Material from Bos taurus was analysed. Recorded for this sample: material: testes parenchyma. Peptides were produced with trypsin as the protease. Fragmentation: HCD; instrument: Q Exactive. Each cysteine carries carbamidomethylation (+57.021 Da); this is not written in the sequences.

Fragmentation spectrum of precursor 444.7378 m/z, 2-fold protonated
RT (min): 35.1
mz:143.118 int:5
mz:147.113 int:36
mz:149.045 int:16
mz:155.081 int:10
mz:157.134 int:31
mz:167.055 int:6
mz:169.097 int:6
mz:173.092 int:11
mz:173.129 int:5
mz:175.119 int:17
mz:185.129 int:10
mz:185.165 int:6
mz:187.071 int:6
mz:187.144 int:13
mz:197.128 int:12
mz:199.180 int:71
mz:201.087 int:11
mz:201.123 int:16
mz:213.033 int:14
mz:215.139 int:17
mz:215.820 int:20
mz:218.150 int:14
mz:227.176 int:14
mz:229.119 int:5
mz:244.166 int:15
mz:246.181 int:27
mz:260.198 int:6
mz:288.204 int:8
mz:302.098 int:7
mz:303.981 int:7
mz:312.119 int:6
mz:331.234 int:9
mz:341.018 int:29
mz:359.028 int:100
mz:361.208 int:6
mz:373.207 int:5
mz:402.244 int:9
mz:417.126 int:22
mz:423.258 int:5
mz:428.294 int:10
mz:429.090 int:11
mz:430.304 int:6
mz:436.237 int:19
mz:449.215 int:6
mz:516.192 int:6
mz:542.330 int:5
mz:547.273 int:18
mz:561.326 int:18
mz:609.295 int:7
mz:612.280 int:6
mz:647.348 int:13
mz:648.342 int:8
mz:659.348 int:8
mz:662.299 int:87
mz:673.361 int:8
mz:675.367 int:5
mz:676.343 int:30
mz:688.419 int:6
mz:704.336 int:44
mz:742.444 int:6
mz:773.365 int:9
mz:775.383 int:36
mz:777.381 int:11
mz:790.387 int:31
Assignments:
m/z 147.113: y1
m/z 199.180: a2
m/z 227.176: b2
m/z 246.181: y2
m/z 302.098: int DAD
m/z 361.208: y3
m/z 417.126: int DADD
m/z 547.273: y5
m/z 662.299: y6
m/z 775.383: y7
Call: LLDADDVK [near certain, 99%]
Mass error: +1.2 ppm
Intensity explained: 31%
Bond coverage: 6 of 7
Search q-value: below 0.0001
Taxon: Bos taurus
Order taken from the database: A4-D5